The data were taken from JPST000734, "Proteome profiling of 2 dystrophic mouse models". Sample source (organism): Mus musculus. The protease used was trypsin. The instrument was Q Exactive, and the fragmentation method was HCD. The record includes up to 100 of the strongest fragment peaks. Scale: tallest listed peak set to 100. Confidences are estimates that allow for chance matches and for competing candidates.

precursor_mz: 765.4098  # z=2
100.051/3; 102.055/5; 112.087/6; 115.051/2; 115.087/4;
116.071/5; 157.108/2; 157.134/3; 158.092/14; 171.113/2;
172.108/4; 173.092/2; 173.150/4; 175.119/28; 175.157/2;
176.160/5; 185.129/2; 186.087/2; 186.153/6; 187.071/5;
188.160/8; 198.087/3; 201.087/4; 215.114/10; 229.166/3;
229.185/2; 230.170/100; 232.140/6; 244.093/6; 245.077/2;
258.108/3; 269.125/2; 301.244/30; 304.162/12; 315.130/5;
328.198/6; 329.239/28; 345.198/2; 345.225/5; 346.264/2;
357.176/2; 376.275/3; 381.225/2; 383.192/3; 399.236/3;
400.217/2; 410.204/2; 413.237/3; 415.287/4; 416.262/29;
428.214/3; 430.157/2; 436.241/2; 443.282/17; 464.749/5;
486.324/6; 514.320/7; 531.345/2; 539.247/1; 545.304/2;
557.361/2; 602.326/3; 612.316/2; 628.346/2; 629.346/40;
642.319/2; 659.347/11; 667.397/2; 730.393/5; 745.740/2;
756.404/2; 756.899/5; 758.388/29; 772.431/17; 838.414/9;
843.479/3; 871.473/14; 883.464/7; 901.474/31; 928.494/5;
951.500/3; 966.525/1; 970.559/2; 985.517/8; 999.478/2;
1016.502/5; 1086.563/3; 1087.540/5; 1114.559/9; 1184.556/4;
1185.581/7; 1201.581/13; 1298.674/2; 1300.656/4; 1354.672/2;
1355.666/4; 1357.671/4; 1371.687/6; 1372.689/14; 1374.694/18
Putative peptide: no confident match
Precursor neutral mass: 1528.805 Da